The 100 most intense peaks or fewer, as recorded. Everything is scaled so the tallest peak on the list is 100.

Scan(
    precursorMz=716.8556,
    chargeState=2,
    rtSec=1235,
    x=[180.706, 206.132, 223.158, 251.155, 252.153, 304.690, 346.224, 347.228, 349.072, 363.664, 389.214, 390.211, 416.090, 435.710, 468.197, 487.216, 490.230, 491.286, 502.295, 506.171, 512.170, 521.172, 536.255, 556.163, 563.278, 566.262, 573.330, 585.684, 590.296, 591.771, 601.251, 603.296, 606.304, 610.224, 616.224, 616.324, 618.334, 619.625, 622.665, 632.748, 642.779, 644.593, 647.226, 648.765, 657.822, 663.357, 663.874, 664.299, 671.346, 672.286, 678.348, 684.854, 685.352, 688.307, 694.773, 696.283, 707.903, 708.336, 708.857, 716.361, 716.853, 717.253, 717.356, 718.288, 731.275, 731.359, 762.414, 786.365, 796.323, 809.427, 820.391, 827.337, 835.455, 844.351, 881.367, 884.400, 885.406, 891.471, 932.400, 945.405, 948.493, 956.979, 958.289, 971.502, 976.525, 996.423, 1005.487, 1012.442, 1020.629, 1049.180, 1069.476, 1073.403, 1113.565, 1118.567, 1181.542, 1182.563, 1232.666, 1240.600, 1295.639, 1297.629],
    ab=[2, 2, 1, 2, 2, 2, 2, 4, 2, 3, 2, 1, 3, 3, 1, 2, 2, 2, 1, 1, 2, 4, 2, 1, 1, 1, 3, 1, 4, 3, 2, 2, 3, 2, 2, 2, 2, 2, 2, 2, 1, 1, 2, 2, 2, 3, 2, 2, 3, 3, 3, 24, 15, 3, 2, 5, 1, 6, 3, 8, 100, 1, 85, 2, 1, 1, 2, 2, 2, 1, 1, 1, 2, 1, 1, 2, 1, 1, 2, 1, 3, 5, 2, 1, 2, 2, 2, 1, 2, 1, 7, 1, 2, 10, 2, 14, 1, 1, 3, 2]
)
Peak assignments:
884.400	y(7)+
1012.442	y(8)+
1069.476	y(9)+
1182.563	y(10)+
591.771	y(10)++
1295.639	y(11)+
251.155	b(2)+
663.357	b(6)+
762.414	b(7)+
948.493	b(9)+
468.197	y(3)-NH3+
820.391	y(7)-CH4SO+
1118.567	y(10)-CH4SO+
346.224	b(3)-H2O+
1240.600	b(11)-H2O+
223.158	a(2)+
684.854	precursor-CH4SO++
708.336	precursor-NH3++
716.853	precursor++
685.352	precursor-CH4SO++ iso1
717.356	precursor++ iso1
885.406	y(7)+ iso1
Candidate: HILGQNVADYM(+15.99)R
P(correct): 99%
Modified residues: oxidation on M11; Elemental formula: C61H97N19O19S; Calculated mass: 1431.6929 Da; Mass error: +2.6 ppm; Matched intensity: 64%; Order not fixed by the main ion series: A8-D9, Y10-R12

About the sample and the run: Organism: Sus scrofa domesticus. Whole-cell SDS lysates or GFP-Trap affinity purifications were digested with trypsin by FASP and desalted on C18 tips. Peptides were run by nanoElute reversed-phase LC (65 min gradient) on a timsTOF Pro. Recorded for this sample: strain: WSL (wild boar lung cell line); material: cells; genotype: overexpression of ASFV pI73R-GFP. Cleaved with trypsin. Data were collected on timsTOF Pro.